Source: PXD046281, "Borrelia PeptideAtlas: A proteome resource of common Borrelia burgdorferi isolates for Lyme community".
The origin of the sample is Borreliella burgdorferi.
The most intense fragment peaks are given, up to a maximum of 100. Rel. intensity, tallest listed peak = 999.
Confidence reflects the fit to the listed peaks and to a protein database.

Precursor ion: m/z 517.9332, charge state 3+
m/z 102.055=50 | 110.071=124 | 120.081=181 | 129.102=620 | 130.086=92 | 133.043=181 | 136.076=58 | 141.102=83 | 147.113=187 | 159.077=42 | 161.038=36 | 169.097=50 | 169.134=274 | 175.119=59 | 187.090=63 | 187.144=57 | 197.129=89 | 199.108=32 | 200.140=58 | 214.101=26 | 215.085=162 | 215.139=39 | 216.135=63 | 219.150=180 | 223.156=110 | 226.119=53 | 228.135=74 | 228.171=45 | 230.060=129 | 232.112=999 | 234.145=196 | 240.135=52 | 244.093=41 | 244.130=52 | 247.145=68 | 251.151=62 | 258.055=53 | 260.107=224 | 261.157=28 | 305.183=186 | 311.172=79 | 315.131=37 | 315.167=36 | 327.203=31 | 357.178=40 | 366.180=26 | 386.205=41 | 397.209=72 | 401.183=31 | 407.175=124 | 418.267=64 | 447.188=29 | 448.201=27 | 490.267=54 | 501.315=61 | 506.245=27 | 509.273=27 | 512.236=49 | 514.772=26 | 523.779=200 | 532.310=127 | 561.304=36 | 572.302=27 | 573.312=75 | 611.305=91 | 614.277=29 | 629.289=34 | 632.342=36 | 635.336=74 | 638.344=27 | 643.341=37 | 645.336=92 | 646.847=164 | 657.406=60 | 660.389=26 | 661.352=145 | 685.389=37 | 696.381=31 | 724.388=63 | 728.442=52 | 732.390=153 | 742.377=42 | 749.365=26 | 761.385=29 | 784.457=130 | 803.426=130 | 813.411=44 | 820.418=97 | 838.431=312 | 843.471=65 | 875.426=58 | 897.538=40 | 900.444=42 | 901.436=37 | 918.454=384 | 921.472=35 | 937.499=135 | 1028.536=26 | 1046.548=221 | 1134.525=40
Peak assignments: 147.113: y1, 234.145: y2, 305.183: y3, 418.267: y4, 532.310: y5, 661.352: y6, 732.390: y7, 803.426: y8, 918.454: y9, 1046.548: y10, 523.779: y10++, 573.312: y11++, 646.847: y12++, 696.381: y13++, 260.107: b2, 407.175: b3, 506.245: b4, 749.365: b6, 1134.525: b10, 129.102: y1-H2O, 130.086: y1-NH3, 216.135: y2-H2O, 643.341: y6-H2O, 900.444: y9-H2O, 901.436: y9-NH3, 1028.536: y10-H2O, 514.772: y10-H2O++, 366.180: b6-H2O++, 133.043: a1, 232.112: a2, 159.077: int(AS), 200.140: int(NI-CO), 219.150: int(VF-CO), 228.135: int(NI), 228.171: int(VK), 244.093: int(EN), 244.130: int(KD), 247.145: int(VF), 315.131: int(AEN), 315.167: int(KDA), 357.178: int(ENI), 386.205: int(KDAA), 490.267: int(FVKD), 102.055: Imm-E, 120.081: Imm-F
Hits:
  C[Carbamidomethyl]VFVKDAAENIASK: 99%
Elemental formula: C67H110N18O22S
Monoisotopic mass: 1550.7763 Da
Mass error: +1.0 ppm
Bond coverage: 13 of 13
Precursor neutral mass: 1550.778 Da
Order not shown by the fragments: none